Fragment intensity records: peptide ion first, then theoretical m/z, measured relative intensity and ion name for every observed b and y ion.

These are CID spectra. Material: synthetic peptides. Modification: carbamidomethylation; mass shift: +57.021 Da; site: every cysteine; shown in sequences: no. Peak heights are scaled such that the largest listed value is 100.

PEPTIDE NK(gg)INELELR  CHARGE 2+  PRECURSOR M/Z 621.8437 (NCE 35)
175.119 : 1% (y1)
288.203 : 21% (y2)
330.190 : 1% (y5++)
357.188 : 41% (b2)
387.211 : 2% (y6++)
413.725 : 2% (b6++)
417.246 : 20% (y3)
443.753 : 2% (y7++)
470.272 : 33% (b3)
478.246 : 4% (b7++)
530.330 : 22% (y4)
534.788 : 2% (b8++)
564.822 : 78% (y8++)
584.315 : 16% (b4)
659.372 : 15% (y5)
713.358 : 9% (b5)
773.415 : 73% (y6)
826.442 : 11% (b6)
886.499 : 100% (y7)
955.484 : 14% (b7)
1068.568 : 8% (b8)

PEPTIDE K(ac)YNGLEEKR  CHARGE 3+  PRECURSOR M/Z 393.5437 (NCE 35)
175.119 : 11% (y1)
216.632 : 4% (y3++)
281.153 : 2% (y4++)
303.214 : 7% (y2)
334.176 : 12% (b2)
337.695 : 5% (y5++)
366.206 : 25% (y6++)
374.187 : 16% (b6++)
423.227 : 100% (y7++)
432.257 : 16% (y3)
438.709 : 1% (b7++)
448.219 : 3% (b3)
502.756 : 20% (b8++)
505.241 : 64% (b4)
561.299 : 19% (y4)
618.325 : 2% (b5)
674.383 : 2% (y5)
731.405 : 2% (y6)

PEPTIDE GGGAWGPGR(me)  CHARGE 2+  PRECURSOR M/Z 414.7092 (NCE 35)
172.072 : 7% (b3)
189.135 : 4% (y1)
243.109 : 29% (b4)
293.658 : 6% (y5++)
329.177 : 5% (y6++)
343.209 : 23% (y3)
357.688 : 14% (y7++)
386.198 : 6% (y8++)
400.230 : 100% (y4)
429.188 : 57% (b5)
486.210 : 15% (b6)
583.262 : 1% (b7)
586.310 : 74% (y5)
640.284 : 2% (b8)
657.347 : 2% (y6)
714.368 : 1% (y7)

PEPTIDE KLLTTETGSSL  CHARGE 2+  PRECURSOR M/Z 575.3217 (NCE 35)
219.134 : 10% (y2)
242.186 : 2% (b2)
306.166 : 2% (y3)
355.270 : 15% (b3)
363.187 : 4% (y4)
456.318 : 15% (b4)
464.235 : 16% (y5)
466.258 : 2% (b9++)
509.774 : 22% (b10++)
557.366 : 100% (b5)
593.278 : 8% (y6)
686.408 : 22% (b6)
694.325 : 13% (y7)
787.456 : 15% (b7)
795.373 : 24% (y8)
844.477 : 11% (b8)
908.457 : 5% (y9)
931.509 : 29% (b9)
1018.542 : 16% (b10)

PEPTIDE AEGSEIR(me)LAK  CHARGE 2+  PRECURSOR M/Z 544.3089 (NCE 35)
201.087 : 8% (b2)
218.150 : 3% (y2)
258.108 : 3% (b3)
331.234 : 4% (y3)
345.140 : 11% (b4)
372.242 : 2% (y6++)
379.196 : 1% (b7++)
415.758 : 9% (y7++)
435.738 : 8% (b8++)
444.269 : 100% (y8++)
471.256 : 4% (b9++)
474.183 : 2% (b5)
501.351 : 14% (y4)
508.790 : 18% (y9++)
587.267 : 1% (b6)
614.435 : 21% (y5)
743.477 : 12% (y6)
757.384 : 7% (b7)
830.509 : 7% (y7)
870.468 : 11% (b8)
887.531 : 44% (y8)
941.505 : 43% (b9)

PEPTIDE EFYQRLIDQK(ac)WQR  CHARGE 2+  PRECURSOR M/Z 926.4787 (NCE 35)
475.758 : 1% (b7++)
508.270 : 1% (y7++)
564.812 : 1% (y8++)
568.240 : 4% (b4)
597.301 : 3% (b9++)
642.862 : 3% (y9++)
659.362 : 1% (y4)
706.891 : 1% (y10++)
724.341 : 4% (b5)
787.421 : 79% (y5)
788.423 : 17% (y11++)
837.425 : 5% (b6)
839.423 : 3% (b12++)
861.957 : 23% (y12++)
902.448 : 9% (y6)
950.509 : 3% (b7)
1015.532 : 3% (y7)
1065.536 : 100% (b8)
1128.616 : 4% (y8)
1363.700 : 1% (b10)
1549.780 : 2% (b11)
1677.838 : 4% (b12)

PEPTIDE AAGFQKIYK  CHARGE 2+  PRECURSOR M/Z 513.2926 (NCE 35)
147.113 : 3% (y1)
200.103 : 3% (b3)
276.181 : 2% (y4++)
310.176 : 13% (y2)
340.211 : 3% (y5++)
347.171 : 2% (b4)
413.745 : 10% (y6++)
423.260 : 6% (y3)
440.240 : 4% (b8++)
442.255 : 100% (y7++)
475.230 : 4% (b5)
477.774 : 43% (y8++)
551.355 : 5% (y4)
603.325 : 4% (b6)
679.414 : 10% (y5)
716.409 : 13% (b7)
826.482 : 4% (y6)
879.472 : 17% (b8)
883.504 : 17% (y7)

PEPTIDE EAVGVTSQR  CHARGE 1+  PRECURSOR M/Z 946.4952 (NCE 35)
303.178 : 3% (y2)
357.177 : 4% (b4)
390.210 : 5% (y3)
456.245 : 6% (b5)
491.257 : 4% (y4)
557.293 : 2% (b6)
590.326 : 3% (y5)
647.347 : 7% (y6)
746.416 : 5% (y7)
772.384 : 3% (b8)
817.453 : 100% (y8)

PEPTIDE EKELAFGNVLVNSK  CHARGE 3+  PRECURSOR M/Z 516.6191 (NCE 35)
234.145 : 2% (y2)
280.674 : 8% (y5++)
330.208 : 5% (y6++)
348.188 : 13% (y3)
359.692 : 3% (b6++)
387.187 : 6% (b3)
388.203 : 2% (b7++)
415.740 : 7% (y8++)
445.224 : 5% (b8++)
447.256 : 60% (y4)
489.274 : 17% (y9++)
494.759 : 41% (b9++)
500.271 : 3% (b4)
524.793 : 6% (y10++)
551.301 : 20% (b10++)
560.340 : 100% (y5)
571.309 : 4% (b5)
600.835 : 5% (b11++)
645.856 : 5% (y12++)
657.856 : 3% (b12++)
659.409 : 10% (y6)
701.372 : 4% (b13++)
718.377 : 4% (b6)
773.452 : 3% (y7)
775.398 : 2% (b7)
830.473 : 4% (y8)
889.441 : 4% (b8)
988.510 : 2% (b9)

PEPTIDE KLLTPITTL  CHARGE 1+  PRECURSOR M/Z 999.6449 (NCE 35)
334.197 : 5% (y3)
355.270 : 5% (b3)
456.318 : 47% (b4)
544.334 : 100% (y5)
553.371 : 8% (b5)
645.382 : 47% (y6)
666.455 : 44% (b6)
758.466 : 3% (y7)
767.503 : 64% (b7)
868.550 : 100% (b8)
871.550 : 7% (y8)

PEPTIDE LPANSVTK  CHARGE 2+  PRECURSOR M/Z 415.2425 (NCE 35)
211.144 : 5% (b2)
358.701 : 100% (y7++)
548.304 : 3% (y5)
619.341 : 21% (y6)
716.394 : 17% (y7)

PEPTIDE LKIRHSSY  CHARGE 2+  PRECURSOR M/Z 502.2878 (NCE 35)
182.081 : 5% (y1)
242.186 : 1% (b2)
269.113 : 5% (y2)
355.270 : 1% (b3)
356.145 : 2% (y3)
368.235 : 2% (b6++)
411.751 : 100% (b7++)
445.746 : 6% (y7++)
493.204 : 41% (y4)
511.371 : 2% (b4)
648.430 : 3% (b5)
649.305 : 3% (y5)
735.462 : 3% (b6)
762.389 : 11% (y6)
822.494 : 3% (b7)

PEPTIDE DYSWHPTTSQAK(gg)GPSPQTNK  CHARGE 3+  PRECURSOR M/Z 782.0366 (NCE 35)
245.635 : 1% (y4++)
261.156 : 2% (y2)
279.098 : 2% (b2)
362.203 : 1% (y3)
366.130 : 3% (b3)
386.203 : 1% (y7++)
414.714 : 3% (y8++)
490.262 : 1% (y4)
535.783 : 6% (y9++)
538.228 : 4% (b9++)
552.209 : 2% (b4)
571.302 : 11% (y10++)
587.315 : 16% (y5)
602.257 : 6% (b10++)
635.331 : 5% (y11++)
637.775 : 6% (b11++)
674.347 : 9% (y6)
689.268 : 21% (b5)
729.371 : 5% (y13++)
758.844 : 20% (b12++)
771.400 : 25% (y7)
787.355 : 1% (b13++)
828.421 : 100% (y8)
835.882 : 4% (b14++)
879.398 : 3% (b15++)
887.368 : 3% (b7)
896.950 : 23% (y16++)
988.416 : 8% (b8)
989.990 : 12% (y17++)
991.953 : 3% (b17++)
1033.506 : 11% (y18++)
1042.477 : 6% (b18++)
1070.559 : 11% (y9)
1075.448 : 7% (b9)
1099.499 : 6% (b19++)
1141.596 : 2% (y10)
1203.506 : 7% (b10)
1274.544 : 13% (b11)
1516.682 : 1% (b12)

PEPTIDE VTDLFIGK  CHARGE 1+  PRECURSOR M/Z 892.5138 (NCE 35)
316.150 : 15% (b3)
317.218 : 46% (y3)
429.234 : 29% (b4)
464.287 : 50% (y4)
576.303 : 100% (b5)
577.371 : 90% (y5)
689.387 : 54% (b6)
692.398 : 29% (y6)
746.408 : 20% (b7)
793.445 : 7% (y7)